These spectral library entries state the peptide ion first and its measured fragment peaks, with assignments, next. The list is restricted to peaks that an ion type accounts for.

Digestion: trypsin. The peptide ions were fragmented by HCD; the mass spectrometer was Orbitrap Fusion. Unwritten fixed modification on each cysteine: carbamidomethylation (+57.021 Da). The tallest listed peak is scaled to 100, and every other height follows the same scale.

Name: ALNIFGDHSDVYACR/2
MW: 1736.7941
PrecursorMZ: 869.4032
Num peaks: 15
157.133 32 a2
175.119 58 y1
185.128 37 b2
299.171 100 b3
384.261 22 a4
406.186 13 y3
412.255 21 b4
663.780 21 y11^2+
668.319 29 y5
777.347 30 y13^2+
1007.438 56 y8
1179.483 68 y10
1326.551 61 y11
1439.638 12 y12
1440.635 15 y12 isotope
Match probability: 0.99

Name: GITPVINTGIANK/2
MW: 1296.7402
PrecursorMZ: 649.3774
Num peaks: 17
129.102 78 y1-H2O
130.086 27 y1-NH3
143.117 100 a2
147.112 59 y1
171.112 74 b2
244.165 17 a3
261.156 19 y2
272.160 28 b3
298.176 17 internal TPV
332.192 17 y3
502.298 20 y5
513.800 86 y10^2+
564.323 24 y11^2+
717.390 30 y7
830.472 58 y8
929.540 21 y9
1026.592 94 y10
Match probability: 0.99